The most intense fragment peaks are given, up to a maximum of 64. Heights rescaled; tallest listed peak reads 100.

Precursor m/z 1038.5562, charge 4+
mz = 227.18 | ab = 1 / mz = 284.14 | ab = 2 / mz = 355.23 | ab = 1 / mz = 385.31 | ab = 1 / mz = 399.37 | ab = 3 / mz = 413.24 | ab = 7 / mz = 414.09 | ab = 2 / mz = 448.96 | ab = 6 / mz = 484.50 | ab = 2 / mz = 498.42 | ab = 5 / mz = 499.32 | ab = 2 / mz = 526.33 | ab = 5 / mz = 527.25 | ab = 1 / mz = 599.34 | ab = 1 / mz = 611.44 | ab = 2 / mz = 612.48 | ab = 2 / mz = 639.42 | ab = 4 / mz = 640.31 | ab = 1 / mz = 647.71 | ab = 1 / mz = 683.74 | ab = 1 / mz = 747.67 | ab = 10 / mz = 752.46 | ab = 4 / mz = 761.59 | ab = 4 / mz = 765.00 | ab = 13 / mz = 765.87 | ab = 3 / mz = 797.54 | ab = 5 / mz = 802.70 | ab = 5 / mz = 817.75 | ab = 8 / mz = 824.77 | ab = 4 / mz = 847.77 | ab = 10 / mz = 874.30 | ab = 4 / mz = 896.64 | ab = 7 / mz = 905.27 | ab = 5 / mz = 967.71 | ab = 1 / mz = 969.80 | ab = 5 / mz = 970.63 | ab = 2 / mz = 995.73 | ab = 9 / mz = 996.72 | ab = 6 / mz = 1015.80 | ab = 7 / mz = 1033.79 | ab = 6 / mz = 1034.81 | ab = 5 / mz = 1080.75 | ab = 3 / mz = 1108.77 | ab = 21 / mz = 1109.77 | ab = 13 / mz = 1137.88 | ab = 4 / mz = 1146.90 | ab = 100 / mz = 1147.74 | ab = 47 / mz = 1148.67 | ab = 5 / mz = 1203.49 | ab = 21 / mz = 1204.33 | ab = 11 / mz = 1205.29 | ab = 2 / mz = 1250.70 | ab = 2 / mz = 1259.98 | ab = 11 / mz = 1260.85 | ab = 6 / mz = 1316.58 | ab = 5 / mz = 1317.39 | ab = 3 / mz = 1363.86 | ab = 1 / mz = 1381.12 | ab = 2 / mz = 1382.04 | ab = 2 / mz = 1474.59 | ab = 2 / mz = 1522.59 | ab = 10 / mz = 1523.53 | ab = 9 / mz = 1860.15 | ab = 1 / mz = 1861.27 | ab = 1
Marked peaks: 747.67 is y15^2; 847.77 is y17^2; 905.27 is y18^2; 969.80 is y19^2; 1033.79 is y20^2; 1146.90 is y22^2; 765.00 is y22^3; 1203.49 is y23^2; 802.70 is y23^3; 1259.98 is y24^2; 1316.58 is y25^2; 1381.12 is y26^2; 1522.59 is y29^2; 612.48 is b6; 797.54 is b8; 399.37 is b8^2; 896.64 is b9; 448.96 is b9^2; 995.73 is b10; 498.42 is b10^2; 1108.77 is b11; 817.75 is b16^2; 874.30 is b17^2; 1860.15 is b18; 752.46 is y7-H2O; 1080.75 is a11; 996.72 is b10 M+1; 1109.77 is b11 M+1; 1861.27 is b18 M+1
Call: AARTVLGQVVLPGEELLLPEQEDAEGPGGAVERPLSLNAR 0.90
Calculated mass: 4150.2022 Da; Precursor mass error: -1.6 ppm; Bonds covered: 15 of 39; From protein: Exosome complex component RRP40 (EXOSC3, Q9NQT5); Protein positions: 19-58; Protein's organism: Homo sapiens; Neutral mass: 4150.196 Da

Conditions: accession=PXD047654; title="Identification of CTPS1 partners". The sample under study is from Homo sapiens. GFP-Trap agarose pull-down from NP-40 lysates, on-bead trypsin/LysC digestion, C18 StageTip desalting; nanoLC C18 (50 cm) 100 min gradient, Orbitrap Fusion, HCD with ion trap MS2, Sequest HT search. Recorded for this sample: strain: HEK293T; material: cells; extract: GFP-Trap immunoprecipitate, on-bead tryptic digest. The digest was prepared with trypsin. Mass spectrometer Orbitrap Fusion, fragmentation HCD. The fragment scans are low resolution (about ±0.5 m/z).